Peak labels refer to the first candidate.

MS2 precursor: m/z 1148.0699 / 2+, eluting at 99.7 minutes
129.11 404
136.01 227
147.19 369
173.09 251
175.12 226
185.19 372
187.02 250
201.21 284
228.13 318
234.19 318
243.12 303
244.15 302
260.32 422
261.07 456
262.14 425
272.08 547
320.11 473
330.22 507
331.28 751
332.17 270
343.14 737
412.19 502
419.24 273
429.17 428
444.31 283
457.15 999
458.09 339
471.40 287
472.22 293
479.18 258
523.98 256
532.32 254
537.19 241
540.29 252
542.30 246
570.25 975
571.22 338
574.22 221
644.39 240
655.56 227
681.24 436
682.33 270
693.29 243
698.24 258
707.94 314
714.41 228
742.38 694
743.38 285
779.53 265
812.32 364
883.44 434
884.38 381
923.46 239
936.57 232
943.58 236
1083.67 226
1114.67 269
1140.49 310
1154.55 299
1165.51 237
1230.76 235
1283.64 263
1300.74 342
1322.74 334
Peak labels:
y1 +K	147.19
y6	574.22
y8 +PA	742.38
y15²⁺	693.29
y1-H2O	129.11
y2-NH3	201.21
y5-NH3	444.31
b3-H2O	331.28
b7-H2O	779.53
a2	234.19
imm Y	136.01
y8 13C	743.38
Matches:
1) NFSYGLDLPAM[Oxidation]GASLPALDAGAK (confidence 90%)
Formula: C102H159N25O33S
Calculated monoisotopic mass: 2294.1253 Da
Explained intensity: 19%
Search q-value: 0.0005
Organism: Mycolicibacterium smegmatis

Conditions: The origin of the sample is Mycolicibacterium smegmatis. Sample conditions: material: whole cells; medium: Middlebrook 7H9; time: mid-exponential phase (OD600 0.8); genotype: nagA deletion mutant. Proteins were cut into peptides with trypsin. Acquired on Orbitrap Fusion. MS2 resolution: low (0.5 m/z tolerance).